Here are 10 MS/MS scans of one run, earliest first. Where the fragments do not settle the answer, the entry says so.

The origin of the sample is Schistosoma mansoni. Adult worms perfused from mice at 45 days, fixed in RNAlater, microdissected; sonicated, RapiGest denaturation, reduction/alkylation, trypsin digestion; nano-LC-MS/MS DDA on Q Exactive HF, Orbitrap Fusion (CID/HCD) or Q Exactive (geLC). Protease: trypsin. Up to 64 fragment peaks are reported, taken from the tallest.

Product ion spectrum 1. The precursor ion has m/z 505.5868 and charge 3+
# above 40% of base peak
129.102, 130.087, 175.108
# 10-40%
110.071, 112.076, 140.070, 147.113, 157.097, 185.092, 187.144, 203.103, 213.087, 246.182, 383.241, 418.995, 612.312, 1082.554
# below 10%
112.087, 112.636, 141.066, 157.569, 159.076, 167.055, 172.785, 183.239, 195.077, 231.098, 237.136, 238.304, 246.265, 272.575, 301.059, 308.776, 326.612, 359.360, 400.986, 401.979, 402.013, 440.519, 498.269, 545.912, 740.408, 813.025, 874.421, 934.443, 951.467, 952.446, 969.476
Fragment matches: y1 = 147.113, y2 = 246.182, y3 = 383.241, y4 = 498.269, y5 = 612.312, y6 = 740.408, y8 = 969.476, y9 = 1082.554, b2 = 203.103, y1-H2O = 129.102, y1-NH3 = 130.087, y8-H2O = 951.467, y8-NH3 = 952.446, b2-H2O = 185.092, a2 = 175.108, int. TE-H2O = 213.087, int. TE = 231.098, int. HV = 237.136, Imm-H = 110.071
Rank 1: TTETLNDKNN(+0.98)HVK - probable, 95%

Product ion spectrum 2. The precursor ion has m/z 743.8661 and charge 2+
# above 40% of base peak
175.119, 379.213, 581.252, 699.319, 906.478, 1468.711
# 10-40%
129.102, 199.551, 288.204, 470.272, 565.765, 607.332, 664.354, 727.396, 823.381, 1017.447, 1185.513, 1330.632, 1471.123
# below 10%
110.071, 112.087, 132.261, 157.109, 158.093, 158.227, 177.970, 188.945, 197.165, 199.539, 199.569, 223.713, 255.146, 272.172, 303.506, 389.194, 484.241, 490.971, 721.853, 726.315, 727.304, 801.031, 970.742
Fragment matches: y1 = 175.119, y2 = 272.172, y4 = 470.272, y5 = 607.332, y6 = 664.354, y8 = 906.478, b5 = 581.252, b7 = 823.381, y1-H2O = 157.109, y1-NH3 = 158.093, y2-NH3 = 255.146, Imm-H = 110.071, Imm-R-NH3 = 112.087
Rank 1: KIDSDLEGHPTPR and a sodium ion in place of a proton (+21.982 Da), position not fixed by the fragments - probable, 90%

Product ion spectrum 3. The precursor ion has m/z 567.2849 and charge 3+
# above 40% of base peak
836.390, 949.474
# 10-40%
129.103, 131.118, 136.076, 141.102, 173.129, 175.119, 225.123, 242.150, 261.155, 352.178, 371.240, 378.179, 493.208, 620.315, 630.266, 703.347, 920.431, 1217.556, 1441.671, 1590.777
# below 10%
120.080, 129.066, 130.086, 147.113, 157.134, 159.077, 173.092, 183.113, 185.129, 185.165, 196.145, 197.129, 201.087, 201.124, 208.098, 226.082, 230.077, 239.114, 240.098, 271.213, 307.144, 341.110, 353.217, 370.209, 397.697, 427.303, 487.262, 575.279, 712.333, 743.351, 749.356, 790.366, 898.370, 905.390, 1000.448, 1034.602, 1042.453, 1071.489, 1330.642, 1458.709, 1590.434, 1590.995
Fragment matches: y1 = 175.119, y5 = 703.347, y5++ = 352.178, y10 = 1217.556, y11 = 1330.642, y12 = 1458.709, b2 = 242.150, b3 = 370.209, y12-NH3 = 1441.671, b2-NH3 = 225.123
Rank 1: LQQIGVENN(+0.98)EENRR - favoured, 65%; else LQQIGVEN(+0.98)NEENRR - outside chance, 5%
Localization is not certain.

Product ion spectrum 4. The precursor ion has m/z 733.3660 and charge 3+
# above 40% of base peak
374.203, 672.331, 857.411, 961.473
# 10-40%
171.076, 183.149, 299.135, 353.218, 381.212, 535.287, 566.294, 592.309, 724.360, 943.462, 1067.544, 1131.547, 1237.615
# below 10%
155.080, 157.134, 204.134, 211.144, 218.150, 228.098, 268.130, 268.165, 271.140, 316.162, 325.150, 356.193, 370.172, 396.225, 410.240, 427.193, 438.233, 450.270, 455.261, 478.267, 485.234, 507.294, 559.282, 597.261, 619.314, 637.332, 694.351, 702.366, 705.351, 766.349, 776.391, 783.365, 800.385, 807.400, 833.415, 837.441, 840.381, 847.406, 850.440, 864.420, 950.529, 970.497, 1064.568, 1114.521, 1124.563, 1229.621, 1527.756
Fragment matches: y2 = 204.134, y4 = 374.203, y6 = 559.282, y7 = 672.331, y8 = 800.385, y9 = 857.411, y10 = 970.497, y11 = 1067.544, y12 = 1124.563, y13 = 1237.615, y13++ = 619.314, b2 = 155.080, b3 = 268.130, b4 = 325.150, b6 = 535.287, b7 = 592.309, b9 = 776.391, b10 = 833.415, b11 = 961.473, b13 = 1131.547, y4-H2O = 356.193, y5-NH3 = 485.234, y8-NH3 = 783.365, y9-NH3 = 840.381, b11-H2O = 943.462, b13-NH3 = 1114.521, a6 = 507.294, int. P(+15.99)G = 171.076, int. PI-CO = 183.149, int. PI = 211.144, int. P(+15.99)GG = 228.098, int. GPI = 268.165, int. GQP(+15.99) = 299.135, int. PSGQ = 370.172, int. P(+15.99)GPI = 381.212, int. PIGQ = 396.225, int. QP(+15.99)GQ = 427.193, int. P(+15.99)GPIG = 438.233, int. PP(+15.99)GPI = 478.267, int. P(+15.99)GPIGQ = 566.294
Rank 1: GPP(+15.99)GPIGPSGQP(+15.99)GPIGQP(+15.99)GQP(+15.99)GGK - uncertain, 55%; else GP(+15.99)PGPIGPSGQP(+15.99)GPIGQP(+15.99)GQP(+15.99)GGK - outside chance, 15%
Localization is not certain.

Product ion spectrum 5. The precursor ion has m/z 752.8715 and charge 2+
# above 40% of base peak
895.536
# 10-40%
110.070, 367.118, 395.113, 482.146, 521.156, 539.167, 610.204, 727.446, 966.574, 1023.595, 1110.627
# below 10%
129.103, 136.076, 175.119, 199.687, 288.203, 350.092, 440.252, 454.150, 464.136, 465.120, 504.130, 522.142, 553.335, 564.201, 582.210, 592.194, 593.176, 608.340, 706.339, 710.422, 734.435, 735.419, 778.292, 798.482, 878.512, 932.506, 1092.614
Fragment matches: y1 = 175.119, y2 = 288.203, y6 = 727.446, y7 = 798.482, y8 = 895.536, y9 = 966.574, y10 = 1023.595, y11 = 1110.627, b3 = 395.113, b4 = 482.146, b5 = 539.167, b6 = 610.204, b8 = 778.292, y6-NH3 = 710.422, y8-NH3 = 878.512, y11-H2O = 1092.614, b4-H2O = 464.136, b4-NH3 = 465.120, b5-H2O = 521.156, b5-NH3 = 522.142, b6-H2O = 592.194, b6-NH3 = 593.176, a3 = 367.118, a4 = 454.150, a6 = 582.210, int. PTLQ = 440.252, int. PTLQI = 553.335, int. PAPTLQ = 608.340, Imm-H = 110.070
Rank 1: C(+57.02)N(-17.03)HSGAPAPTLQIR - favoured, 75%

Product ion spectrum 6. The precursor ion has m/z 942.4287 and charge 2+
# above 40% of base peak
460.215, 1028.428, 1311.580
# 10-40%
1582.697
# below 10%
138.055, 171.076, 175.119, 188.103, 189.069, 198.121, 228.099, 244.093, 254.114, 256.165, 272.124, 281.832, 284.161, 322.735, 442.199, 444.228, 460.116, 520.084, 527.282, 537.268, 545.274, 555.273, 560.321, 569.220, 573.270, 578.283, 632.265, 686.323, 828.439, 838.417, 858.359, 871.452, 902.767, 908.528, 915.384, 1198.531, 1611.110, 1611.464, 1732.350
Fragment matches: y1 = 175.119, y4 = 460.215, y6 = 632.265, y8 = 858.359, y9 = 915.384, y10 = 1028.428, y12 = 1198.531, y13 = 1311.580, y16 = 1582.697, b2 = 189.069, b6 = 573.270, b7 = 686.323, b9-H2O = 838.417, a6 = 545.274, int. P(+15.99)G = 171.076, int. P(+15.99)GT-H2O = 254.114, int. P(+15.99)GT = 272.124, int. GLP(+15.99) = 284.161, int. P(+15.99)GTP(+15.99)GI = 555.273, int. P(+15.99)GPEGD = 569.220
Rank 1: MGLP(+15.99)GTP(+15.99)GIP(+15.99)GPEGDP(+15.99)GDR - favoured, 70%

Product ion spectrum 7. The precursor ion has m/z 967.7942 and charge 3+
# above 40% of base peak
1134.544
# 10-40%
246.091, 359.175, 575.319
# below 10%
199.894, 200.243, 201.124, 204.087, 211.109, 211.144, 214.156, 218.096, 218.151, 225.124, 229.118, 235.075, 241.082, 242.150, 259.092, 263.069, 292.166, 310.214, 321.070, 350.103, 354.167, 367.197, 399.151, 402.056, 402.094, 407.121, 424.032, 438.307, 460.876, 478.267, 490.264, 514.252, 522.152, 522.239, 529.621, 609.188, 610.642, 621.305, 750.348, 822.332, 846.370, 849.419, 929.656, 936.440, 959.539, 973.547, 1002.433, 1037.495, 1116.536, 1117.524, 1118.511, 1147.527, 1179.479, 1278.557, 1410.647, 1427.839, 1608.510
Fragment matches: y2 = 218.151, y5 = 490.264, y6 = 621.305, y7 = 750.348, y8 = 849.419, y9 = 936.440, y10 = 1037.495, y11 = 1134.544, b2 = 246.091, b3 = 359.175, b4 = 522.239, b8 = 959.539, y2-NH3 = 201.124, y11-H2O = 1116.536, y11-NH3 = 1117.524, a2 = 218.096, int. VE-H2O = 211.109, int. PI = 211.144, int. VE = 229.118, int. SM(+15.99) = 235.075, int. M(+15.99)D = 263.069, int. YK = 292.166, int. PIV = 310.214, int. SM(+15.99)D = 350.103, int. N(+0.98)GSM(+15.99) = 407.121, int. KPIV = 438.307, int. PTSVE = 514.252
Rank 1: NMIYKPIVTSN(+0.98)GSM(+15.99)DVPTSVEMNSAAK - probable, 90%

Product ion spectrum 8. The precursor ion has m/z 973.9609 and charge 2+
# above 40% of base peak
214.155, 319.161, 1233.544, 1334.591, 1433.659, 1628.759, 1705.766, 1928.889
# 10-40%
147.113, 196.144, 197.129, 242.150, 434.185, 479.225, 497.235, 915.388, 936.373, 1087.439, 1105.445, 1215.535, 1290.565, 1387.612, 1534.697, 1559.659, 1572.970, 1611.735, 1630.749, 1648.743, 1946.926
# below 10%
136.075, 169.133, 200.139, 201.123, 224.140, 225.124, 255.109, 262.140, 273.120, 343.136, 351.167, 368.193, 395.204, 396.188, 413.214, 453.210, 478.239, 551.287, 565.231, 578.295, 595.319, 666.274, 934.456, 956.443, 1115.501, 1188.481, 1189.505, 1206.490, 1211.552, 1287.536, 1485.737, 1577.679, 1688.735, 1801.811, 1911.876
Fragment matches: nothing assigned
Rank 1: none found

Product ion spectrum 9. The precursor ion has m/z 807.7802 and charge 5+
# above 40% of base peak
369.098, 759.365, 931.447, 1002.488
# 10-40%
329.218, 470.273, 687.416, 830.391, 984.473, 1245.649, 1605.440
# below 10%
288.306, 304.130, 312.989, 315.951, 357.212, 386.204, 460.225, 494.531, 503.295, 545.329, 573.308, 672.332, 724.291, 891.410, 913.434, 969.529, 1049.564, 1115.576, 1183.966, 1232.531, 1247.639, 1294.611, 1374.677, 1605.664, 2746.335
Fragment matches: y4 = 470.273, y6 = 672.332, y7 = 759.365, y8 = 830.391, y9 = 931.447, y10 = 1002.488, y11 = 1115.576, y14 = 1374.677, b4 = 357.212, y9-H2O = 913.434, y10-H2O = 984.473, a4 = 329.218, int. SGIQ = 386.204
Rank 1: VSGIQTIDTNHEDMIHDAQLDYYGTTLATASSDHSVK at M+1 - favoured, 75%; else VSGIQTIDTN(+0.98)HEDMIHDAQLDYYGTTLATASSDHSVK - outside chance, 10%
Deamidation and a 13C precursor both add about 1 Da.

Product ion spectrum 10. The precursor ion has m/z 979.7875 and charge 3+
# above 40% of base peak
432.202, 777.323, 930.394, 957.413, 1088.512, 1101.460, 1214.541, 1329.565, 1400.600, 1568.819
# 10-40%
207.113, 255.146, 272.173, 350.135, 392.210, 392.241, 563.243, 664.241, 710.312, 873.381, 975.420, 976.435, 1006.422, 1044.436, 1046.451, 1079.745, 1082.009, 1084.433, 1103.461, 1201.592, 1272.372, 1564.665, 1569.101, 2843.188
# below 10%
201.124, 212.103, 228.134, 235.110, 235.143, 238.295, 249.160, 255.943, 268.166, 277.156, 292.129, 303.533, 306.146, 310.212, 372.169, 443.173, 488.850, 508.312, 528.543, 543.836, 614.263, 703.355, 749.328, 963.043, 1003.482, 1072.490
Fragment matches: y2 = 272.173, y3 = 432.202, y4 = 563.243, y5 = 710.312, y6 = 873.381, y7 = 930.394, y8 = 1044.436, y9 = 1101.460, y10 = 1214.541, y11 = 1329.565, y12 = 1400.600, b5 = 614.263, b6 = 777.323, b8 = 975.420, b9 = 1088.512, b10 = 1201.592, y2-NH3 = 255.146, y9-NH3 = 1084.433, b8-H2O = 957.413, a6 = 749.328, int. AY-CO = 207.113, int. PN = 212.103, int. AY = 235.110, int. AYA = 306.146, int. YAD = 350.135, int. PNC(+57.02)EY = 664.241
Rank 1: LPNC(+57.02)EYPTLITAYADLGNGYFMC(+57.02)PR at M+1 - secure, 99%